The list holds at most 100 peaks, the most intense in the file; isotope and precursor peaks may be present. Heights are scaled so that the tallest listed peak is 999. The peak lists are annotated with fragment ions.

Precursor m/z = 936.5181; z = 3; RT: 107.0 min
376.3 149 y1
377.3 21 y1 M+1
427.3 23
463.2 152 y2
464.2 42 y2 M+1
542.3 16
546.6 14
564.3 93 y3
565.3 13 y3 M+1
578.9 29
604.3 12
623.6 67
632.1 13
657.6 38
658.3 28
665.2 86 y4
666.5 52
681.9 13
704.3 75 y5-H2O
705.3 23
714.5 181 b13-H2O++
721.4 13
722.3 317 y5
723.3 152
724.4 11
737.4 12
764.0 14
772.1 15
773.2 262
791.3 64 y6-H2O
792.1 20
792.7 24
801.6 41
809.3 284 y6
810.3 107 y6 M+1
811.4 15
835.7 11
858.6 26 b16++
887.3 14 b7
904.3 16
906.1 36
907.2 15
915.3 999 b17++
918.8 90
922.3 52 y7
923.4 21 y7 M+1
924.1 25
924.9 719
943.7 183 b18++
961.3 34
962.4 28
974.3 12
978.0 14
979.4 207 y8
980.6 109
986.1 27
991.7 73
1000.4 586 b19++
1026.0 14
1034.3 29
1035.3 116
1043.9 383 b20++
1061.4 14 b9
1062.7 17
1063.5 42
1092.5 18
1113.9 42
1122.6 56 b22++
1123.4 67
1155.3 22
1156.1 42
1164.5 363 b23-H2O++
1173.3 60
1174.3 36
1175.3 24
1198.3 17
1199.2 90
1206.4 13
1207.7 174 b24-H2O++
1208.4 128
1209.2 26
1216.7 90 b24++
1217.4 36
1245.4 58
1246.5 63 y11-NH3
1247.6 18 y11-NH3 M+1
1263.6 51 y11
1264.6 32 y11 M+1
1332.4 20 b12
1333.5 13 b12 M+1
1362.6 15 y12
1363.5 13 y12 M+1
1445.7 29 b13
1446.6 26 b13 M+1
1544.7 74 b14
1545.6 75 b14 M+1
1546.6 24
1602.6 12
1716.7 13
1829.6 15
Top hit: [+229.1629]-GLGSDLDSSLASLVGNLGISGTTSK[+229.1629] [confident]
Modifications: a TMT 6/10/11-plex tag on the N-terminus and a TMT 6/10/11-plex tag on K25 | Theoretical neutral mass: 2806.5330 Da | Precursor error: -0.2 ppm | Bond coverage: 14 of 24 | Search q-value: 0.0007 | Source protein: Clathrin coat assembly protein AP180 (Snap91, Q61548) | Position in protein: 750-774 | Neutral mass: 2806.532 Da

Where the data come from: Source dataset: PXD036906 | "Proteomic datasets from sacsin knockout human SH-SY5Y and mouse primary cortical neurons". The material is from Mus musculus. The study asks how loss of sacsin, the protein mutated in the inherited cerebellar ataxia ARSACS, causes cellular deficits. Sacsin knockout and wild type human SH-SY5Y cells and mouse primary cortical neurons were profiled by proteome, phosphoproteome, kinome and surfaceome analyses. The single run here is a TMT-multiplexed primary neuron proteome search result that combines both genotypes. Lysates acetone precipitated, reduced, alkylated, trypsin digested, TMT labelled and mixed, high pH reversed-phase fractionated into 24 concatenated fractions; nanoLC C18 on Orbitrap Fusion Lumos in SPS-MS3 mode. Digested with trypsin. Fragmentation was carried out by CID. Fragment m/z values are accurate only to about 0.5.